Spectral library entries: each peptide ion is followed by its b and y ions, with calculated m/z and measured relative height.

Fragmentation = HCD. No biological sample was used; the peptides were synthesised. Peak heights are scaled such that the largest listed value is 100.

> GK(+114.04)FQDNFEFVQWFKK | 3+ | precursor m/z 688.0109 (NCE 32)
147.11/33.01 y1
275.21/37.01 y2
300.17/42.99 b2
418.24/8.00 y6++
422.28/34.01 y3
447.24/23.00 b3
476.22/8.00 b7++
491.78/21.00 y7++
608.36/58.98 y4
629.83/10.00 y9++
686.86/12.00 y10++
690.32/25.00 b5
736.41/71.00 y5
744.37/26.00 y11++
804.36/33.01 b6
808.40/21.00 y12++
835.48/60.01 y6
881.93/85.99 y13++
951.43/18.01 b7
982.55/100.00 y7
1080.47/21.00 b8
1111.59/50.98 y8
1227.54/17.00 b9
1258.66/17.00 y9
1372.70/9.00 y10
1487.73/15.00 y11

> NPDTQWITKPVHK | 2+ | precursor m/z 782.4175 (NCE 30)
147.11/41.99 y1
212.10/40.99 b2
284.17/56.01 y2
428.18/38.99 b4
480.29/100.00 y4
556.24/24.00 b5
608.39/14.00 y5
619.36/14.00 y10++
676.87/21.00 y11++
709.44/52.00 y6
725.40/58.98 y12++
742.32/18.01 b6
822.52/66.99 y7
855.40/18.01 b7
1008.60/60.99 y8
1136.66/12.00 y9

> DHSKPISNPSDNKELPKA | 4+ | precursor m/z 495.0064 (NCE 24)
253.09/21.53 b2
315.20/18.46 y3
339.68/6.15 b6++
400.24/100.00 y7++
428.29/9.23 y4
440.22/7.69 b8++
503.94/6.15 y14+++
517.25/15.38 b14+++
532.26/4.61 b10++
549.79/79.98 y10++
554.94/18.46 b15+++
557.33/21.53 y5
575.64/18.46 y16+++
587.29/13.84 b16+++
589.78/76.90 b11++
606.81/6.15 y11++
646.80/6.15 b12++
650.33/9.23 y12++
755.40/12.30 y14++
775.37/6.15 b14++

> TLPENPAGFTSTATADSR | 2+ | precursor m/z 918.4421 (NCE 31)
175.12/5.00 y1
215.14/6.00 b2
262.15/42.99 y2
377.18/5.00 y3
448.22/2.00 y4
549.26/7.00 y5
555.28/2.00 b5
620.30/9.00 y6
641.31/20.00 y13++
698.33/12.00 y14++
721.35/13.00 y7
808.38/21.00 y8
811.38/70.02 y16++
909.43/40.99 y9
1056.50/18.01 y10
1113.52/46.00 y11
1184.55/15.00 y12
1281.61/100.00 y13
1395.65/18.01 y14
1524.69/3.00 y15
1621.75/2.00 y16

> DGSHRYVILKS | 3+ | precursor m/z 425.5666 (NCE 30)
106.05/58.98 y1
173.06/24.00 b2
234.14/31.01 y2
277.13/14.00 b5++
347.23/17.00 y3
358.66/48.00 b6++
408.19/100.00 b7++
460.31/13.00 y4
464.74/56.01 b8++
508.31/18.01 y8++
521.28/12.00 b9++
551.82/10.00 y9++
716.31/13.00 b6
815.38/41.99 b7
928.46/56.98 b8
1041.55/20.00 b9

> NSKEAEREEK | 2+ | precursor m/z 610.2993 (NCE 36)
147.11/28.00 y1
202.08/6.00 b2
276.16/13.00 y2
445.71/5.00 y7++
459.22/6.00 b4
509.76/30.00 y8++
553.28/18.01 y9++
561.30/6.00 y4
690.34/15.00 y5
761.38/64.01 y6
890.42/100.00 y7
1018.52/28.00 y8
1105.55/5.00 y9

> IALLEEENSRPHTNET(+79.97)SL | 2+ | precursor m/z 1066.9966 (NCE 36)
185.13/100.00 b2
298.21/77.00 b3
411.30/8.00 b4
695.36/6.00 b12++
867.43/9.00 b15++
1155.60/31.01 b10
1389.71/10.00 b12

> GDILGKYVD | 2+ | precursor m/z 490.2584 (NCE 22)
134.04/18.01 y1
173.06/3.00 b2
233.11/5.00 y2
286.14/52.00 b3
347.69/1.00 y6++
396.18/2.00 y3
399.22/18.01 b4
404.23/18.01 y7++
423.74/3.00 b8++
456.25/2.00 b5
524.27/3.00 y4
581.29/100.00 y5
584.34/3.00 b6
694.38/64.99 y6
747.40/18.99 b7
807.46/5.00 y7
846.47/23.00 b8

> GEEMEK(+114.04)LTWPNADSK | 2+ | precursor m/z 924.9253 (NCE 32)
147.11/3.00 y1
187.07/15.00 b2
234.14/12.00 y2
316.11/18.01 b3
349.17/7.00 y3
420.21/7.00 y4
447.15/2.00 b4
534.25/8.00 y5
576.20/5.00 b5
631.30/100.00 y6
637.33/1.00 y10++
817.38/30.00 y7
818.33/8.00 b6
918.43/30.00 y8
931.42/5.00 b7
1031.52/22.00 y9
1218.55/4.00 b9
1273.65/8.00 y10
1402.70/4.00 y11

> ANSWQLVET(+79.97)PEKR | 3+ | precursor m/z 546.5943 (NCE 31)
175.12/47.00 y1
186.09/79.98 b2
265.16/17.00 y4++
273.12/27.00 b3
303.21/46.00 y2
420.19/9.00 y6++
469.72/37.99 y7++
526.26/46.00 y8++
529.31/100.00 y4
590.29/11.00 y9++
683.33/22.00 y10++
710.32/27.00 y5
726.85/35.01 y11++
839.37/30.00 y6
938.43/41.99 y7
1051.52/38.99 y8

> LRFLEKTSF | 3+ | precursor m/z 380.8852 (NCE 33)
166.09/60.25 y1
253.12/18.07 y2
270.19/100.00 b2
354.17/4.82 y3
417.26/78.32 b3
444.77/7.23 b7++
482.26/19.27 y4
488.28/2.41 b8++
514.28/6.02 y8++
530.34/30.13 b4
611.30/15.66 y5
659.39/27.71 b5
724.39/2.41 y6
787.48/10.85 b6

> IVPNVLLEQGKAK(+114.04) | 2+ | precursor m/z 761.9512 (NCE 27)
213.16/5.00 b2
261.16/4.00 y1
332.19/5.00 y2
424.26/8.00 b4
460.29/2.00 y3
517.31/8.00 y4
523.32/3.00 b5
636.41/2.00 b6
645.37/6.00 y5
655.88/100.00 y11++
705.41/2.00 y12++
774.41/14.00 y6
887.49/16.00 y7
1000.58/14.00 y8
1099.65/4.00 y9
1213.69/3.00 y10
1310.74/15.00 y11

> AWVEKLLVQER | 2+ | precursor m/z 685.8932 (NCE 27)
175.12/19.51 y1
258.12/100.00 b2
304.16/4.88 y2
357.19/31.71 b3
432.22/26.83 y3
443.28/12.19 y7++
486.23/17.08 b4
507.80/14.64 y8++
531.29/41.46 y4
557.33/75.59 y9++
614.33/7.32 b5
644.37/58.54 y5
650.37/24.39 y10++
727.41/26.83 b6
757.46/80.47 y6
840.50/19.51 b7
885.55/41.46 y7
939.57/7.32 b8
1014.59/65.87 y8
1113.66/39.01 y9

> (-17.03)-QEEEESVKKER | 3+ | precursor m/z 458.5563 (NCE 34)
175.12/29.00 y1
216.63/2.00 y3++
241.08/100.00 b2
280.68/24.00 y4++
304.16/23.00 y2
330.21/14.00 y5++
370.12/14.00 b3
373.73/71.00 y6++
432.26/52.00 y3
438.25/52.98 y7++
499.17/1.00 b4
502.77/47.00 y8++
560.35/43.99 y4
567.29/37.01 y9++
631.81/1.00 y10++
659.42/9.00 y5
746.45/13.00 y6
875.49/6.00 y7